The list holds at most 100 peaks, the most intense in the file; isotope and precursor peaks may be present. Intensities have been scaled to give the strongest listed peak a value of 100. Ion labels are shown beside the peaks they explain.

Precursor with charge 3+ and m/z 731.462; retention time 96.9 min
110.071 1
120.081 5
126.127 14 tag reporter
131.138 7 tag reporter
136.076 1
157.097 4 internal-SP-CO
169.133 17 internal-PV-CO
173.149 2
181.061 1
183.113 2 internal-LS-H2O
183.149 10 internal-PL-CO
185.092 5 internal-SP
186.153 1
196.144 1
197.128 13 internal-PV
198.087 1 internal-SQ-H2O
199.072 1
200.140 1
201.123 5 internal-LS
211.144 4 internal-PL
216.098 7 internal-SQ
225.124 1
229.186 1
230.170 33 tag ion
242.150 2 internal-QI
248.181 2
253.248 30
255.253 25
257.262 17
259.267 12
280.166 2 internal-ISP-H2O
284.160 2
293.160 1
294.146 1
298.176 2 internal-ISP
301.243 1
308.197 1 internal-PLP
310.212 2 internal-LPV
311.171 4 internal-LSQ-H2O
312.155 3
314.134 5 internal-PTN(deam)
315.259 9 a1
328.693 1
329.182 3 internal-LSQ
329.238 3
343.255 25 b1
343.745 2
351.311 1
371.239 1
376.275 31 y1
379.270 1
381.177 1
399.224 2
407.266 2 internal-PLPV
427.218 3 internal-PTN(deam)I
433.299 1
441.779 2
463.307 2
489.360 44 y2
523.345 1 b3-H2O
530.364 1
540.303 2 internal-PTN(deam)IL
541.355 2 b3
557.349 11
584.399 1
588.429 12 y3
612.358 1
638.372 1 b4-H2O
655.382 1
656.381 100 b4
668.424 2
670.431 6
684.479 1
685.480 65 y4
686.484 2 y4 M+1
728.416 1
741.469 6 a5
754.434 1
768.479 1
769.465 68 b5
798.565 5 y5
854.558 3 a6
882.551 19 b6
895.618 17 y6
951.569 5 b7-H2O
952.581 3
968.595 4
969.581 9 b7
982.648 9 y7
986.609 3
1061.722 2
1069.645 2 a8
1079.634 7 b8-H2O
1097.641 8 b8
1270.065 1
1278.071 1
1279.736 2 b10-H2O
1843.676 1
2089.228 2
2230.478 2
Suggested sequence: (tmt)-LPTN(deam)ILSQISPLPVLK(tmt) (0.99)
Theoretical neutral mass: 2191.3597 Da; Share of listed intensity explained: 77%; Backbone bonds with an ion: 14 of 15; Order not shown by the fragments: P2-T3

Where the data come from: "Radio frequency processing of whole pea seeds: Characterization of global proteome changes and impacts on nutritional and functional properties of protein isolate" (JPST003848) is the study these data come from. Sample: Lathyrus oleraceus subsp. oleraceus. Sample details: material: seed protein isolate. enzyme=trypsin. Data were collected on Q Exactive.